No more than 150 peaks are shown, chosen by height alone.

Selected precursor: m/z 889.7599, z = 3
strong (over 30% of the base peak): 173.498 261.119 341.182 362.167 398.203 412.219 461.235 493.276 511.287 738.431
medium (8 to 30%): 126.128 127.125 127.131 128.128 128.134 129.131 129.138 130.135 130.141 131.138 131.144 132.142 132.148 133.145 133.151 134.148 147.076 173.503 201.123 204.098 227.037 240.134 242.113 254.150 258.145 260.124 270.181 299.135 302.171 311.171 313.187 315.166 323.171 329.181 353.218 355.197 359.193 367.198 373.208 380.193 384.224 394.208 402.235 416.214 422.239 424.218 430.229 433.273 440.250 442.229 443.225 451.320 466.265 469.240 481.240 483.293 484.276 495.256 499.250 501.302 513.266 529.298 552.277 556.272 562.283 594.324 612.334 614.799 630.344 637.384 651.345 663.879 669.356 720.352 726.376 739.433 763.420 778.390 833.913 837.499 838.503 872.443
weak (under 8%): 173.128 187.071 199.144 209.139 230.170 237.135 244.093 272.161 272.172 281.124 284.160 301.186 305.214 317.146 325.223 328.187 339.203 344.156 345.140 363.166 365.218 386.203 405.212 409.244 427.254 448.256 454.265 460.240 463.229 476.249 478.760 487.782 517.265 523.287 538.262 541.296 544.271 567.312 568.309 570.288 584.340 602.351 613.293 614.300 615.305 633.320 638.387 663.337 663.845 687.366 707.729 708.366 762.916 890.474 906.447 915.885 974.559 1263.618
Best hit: [TMTpro]-QTEDQQDGDDQEHVTGEK[TMTpro]
Probability: 90%
Theoretical neutral mass: 2666.2553 Da; Backbone bonds with an ion: 8 of 17; Species: Rattus norvegicus; Precursor neutral mass: 2666.258 Da
Fragment ions: reporter (126.128), reporter (127.125), reporter (127.131), reporter (128.128), reporter (128.134), reporter (129.131), reporter (129.138), reporter (130.135), reporter (130.141), reporter (131.138), reporter (131.144), reporter (132.142), reporter (132.148), reporter (133.145), reporter (133.151), reporter (134.148), intact tag (305.214), b1+ (433.273), y1+ (451.320), y6++ (487.782), y3+ (637.384), y3+ isotope (638.387), y4+ (738.431), y4+ isotope (739.433), b4+ (778.390), y5+ (837.499), y5+ isotope (838.503), b5+ (906.447), b13++ (915.885), y6+ (974.559)

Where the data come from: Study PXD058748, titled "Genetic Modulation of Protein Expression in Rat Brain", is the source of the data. The analysed material came from Rattus norvegicus. Recorded for this sample: material: whole brain. The sample was digested using trypsin. The peptide ions were fragmented by HCD; the mass spectrometer was Orbitrap Fusion.